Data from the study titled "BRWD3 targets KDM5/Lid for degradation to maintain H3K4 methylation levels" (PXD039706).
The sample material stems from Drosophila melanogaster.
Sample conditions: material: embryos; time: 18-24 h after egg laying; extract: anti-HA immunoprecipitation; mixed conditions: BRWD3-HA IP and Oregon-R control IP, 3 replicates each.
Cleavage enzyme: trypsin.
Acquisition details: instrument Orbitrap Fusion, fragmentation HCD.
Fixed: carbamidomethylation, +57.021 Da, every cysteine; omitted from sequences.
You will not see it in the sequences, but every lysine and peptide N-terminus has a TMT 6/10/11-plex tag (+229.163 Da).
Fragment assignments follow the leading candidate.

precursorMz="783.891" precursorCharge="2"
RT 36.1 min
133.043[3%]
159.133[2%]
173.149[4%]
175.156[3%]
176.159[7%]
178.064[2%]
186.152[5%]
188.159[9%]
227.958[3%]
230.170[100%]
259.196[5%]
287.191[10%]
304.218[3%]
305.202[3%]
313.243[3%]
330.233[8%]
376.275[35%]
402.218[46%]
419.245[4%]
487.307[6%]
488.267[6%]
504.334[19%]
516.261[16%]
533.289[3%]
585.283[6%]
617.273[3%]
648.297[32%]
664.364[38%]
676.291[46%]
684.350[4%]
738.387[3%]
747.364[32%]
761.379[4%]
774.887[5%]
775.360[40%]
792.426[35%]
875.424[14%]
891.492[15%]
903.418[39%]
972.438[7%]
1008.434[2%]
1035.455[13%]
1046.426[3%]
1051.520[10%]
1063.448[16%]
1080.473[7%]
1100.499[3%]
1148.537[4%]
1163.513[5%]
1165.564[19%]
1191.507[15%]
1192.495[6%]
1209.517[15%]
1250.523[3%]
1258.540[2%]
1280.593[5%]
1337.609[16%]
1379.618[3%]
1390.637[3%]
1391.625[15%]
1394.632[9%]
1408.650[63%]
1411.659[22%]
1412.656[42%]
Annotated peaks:
* 133.043 = imm. C(cam)
* 230.170 = cleaved tag
* 259.196 = a1
* 287.191 = b1
* 376.275 = y1
* 402.218 = b2
* 487.307 = y2-NH3
* 488.267 = a3
* 504.334 = y2
* 516.261 = b3
* 648.297 = a4
* 664.364 = y3
* 676.291 = b4
* 747.364 = a5
* 774.887 = p-H2O 2+
* 775.360 = b5
* 792.426 = y4
* 875.424 = a6
* 891.492 = y5
* 903.418 = b6
* 1035.455 = a7
* 1046.426 = b7-NH3
* 1051.520 = y6
* 1063.448 = b7
* 1148.537 = y7-NH3
* 1163.513 = a8
* 1165.564 = y7
* 1191.507 = b8
* 1280.593 = y8
What it could be:
1. GDNCVQCQK (prob. 99%)
Mods: only the fixed ones | Elemental formula: C57[13C]8H109N17[15N]2O21S2 | Calculated mass: 1565.7696 Da | Backbone bonds with an ion: 8 of 8 | Protein: Rac GTPase-activating protein 1 (tum, Q9N9Z9) | Location: 329-337 | Observed mass: 1565.767 Da | Residues whose order the peaks leave open: none